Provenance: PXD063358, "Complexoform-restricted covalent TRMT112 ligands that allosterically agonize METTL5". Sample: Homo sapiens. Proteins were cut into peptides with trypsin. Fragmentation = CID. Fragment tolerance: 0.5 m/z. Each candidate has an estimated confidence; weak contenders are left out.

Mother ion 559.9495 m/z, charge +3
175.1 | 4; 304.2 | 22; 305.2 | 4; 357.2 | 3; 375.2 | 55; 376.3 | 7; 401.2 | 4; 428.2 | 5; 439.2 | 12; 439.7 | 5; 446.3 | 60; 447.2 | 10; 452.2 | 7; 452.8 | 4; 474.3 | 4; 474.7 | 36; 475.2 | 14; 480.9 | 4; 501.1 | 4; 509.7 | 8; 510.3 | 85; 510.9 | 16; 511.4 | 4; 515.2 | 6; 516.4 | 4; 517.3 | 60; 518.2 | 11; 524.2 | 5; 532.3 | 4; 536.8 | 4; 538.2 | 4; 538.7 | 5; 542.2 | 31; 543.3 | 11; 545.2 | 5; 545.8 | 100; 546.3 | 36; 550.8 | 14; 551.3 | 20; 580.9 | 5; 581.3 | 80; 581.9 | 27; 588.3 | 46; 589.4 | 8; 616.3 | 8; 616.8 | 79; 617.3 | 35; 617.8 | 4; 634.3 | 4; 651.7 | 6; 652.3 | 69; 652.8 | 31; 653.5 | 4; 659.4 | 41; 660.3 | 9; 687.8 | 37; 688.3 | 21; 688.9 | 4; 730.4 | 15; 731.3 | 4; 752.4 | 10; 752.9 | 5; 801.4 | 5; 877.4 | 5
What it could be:
- [TMTpro]-EEAGGEAAAAAAAER - 99%
Calculated monoisotopic mass: 1676.8290 Da; Matched intensity: 70%; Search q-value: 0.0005; Protein: AT-rich interactive domain-containing protein 1A (ARID1A, O14497); Observed mass: 1676.827 Da; Order taken from the database: E1-A3, G4-E6
Fragment annotation: y1 (175.1); y2 (304.2); y3 (375.2); y4 (446.3); y5 (517.3); y6 (588.3); y7 (659.4); y9 (801.4); y9 2+ (401.2); b3 (634.3); b6 (877.4); b6 2+ (439.2); b7 2+ (474.7); b8 2+ (510.3); b9 2+ (545.8); b10 2+ (581.3); b11 2+ (616.8); b12 2+ (652.3); b13 2+ (687.8); b14 2+ (752.4); y4-H2O (428.2); b9-H2O 2+ (536.8); y8 or b5-H2O (730.4); y3 M+1 (376.3); y4 M+1 (447.2); y5 M+1 (518.2); y6 M+1 (589.4); y7 M+1 (660.3)